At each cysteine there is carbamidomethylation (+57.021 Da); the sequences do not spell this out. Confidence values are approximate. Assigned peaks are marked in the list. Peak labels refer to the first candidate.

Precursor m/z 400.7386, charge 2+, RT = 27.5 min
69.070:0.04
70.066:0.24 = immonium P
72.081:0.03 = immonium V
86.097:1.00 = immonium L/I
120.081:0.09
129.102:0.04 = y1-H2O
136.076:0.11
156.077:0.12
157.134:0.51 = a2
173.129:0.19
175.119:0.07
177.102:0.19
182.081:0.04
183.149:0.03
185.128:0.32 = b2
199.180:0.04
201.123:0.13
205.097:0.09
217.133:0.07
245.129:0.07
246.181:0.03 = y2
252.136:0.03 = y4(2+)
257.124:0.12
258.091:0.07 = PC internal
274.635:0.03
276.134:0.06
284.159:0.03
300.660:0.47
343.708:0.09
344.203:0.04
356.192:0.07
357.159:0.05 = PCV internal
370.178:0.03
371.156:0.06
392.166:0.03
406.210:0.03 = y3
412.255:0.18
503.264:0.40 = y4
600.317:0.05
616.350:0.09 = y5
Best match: AIIPCVK, probability 0.90
Modifications: only the fixed ones
Mass error: +0.1 ppm
Explained intensity: 53%
Cleavages seen: 4 of 6
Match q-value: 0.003
Residues the ladder does not order: A1-I2, V6-K7

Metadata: The biological material was derived from Psylliodes chrysocephalus. Sample details: material: whole body, adult females (pool of 4). The digest was prepared with trypsin. Instrument = Q Exactive; fragmentation = HCD.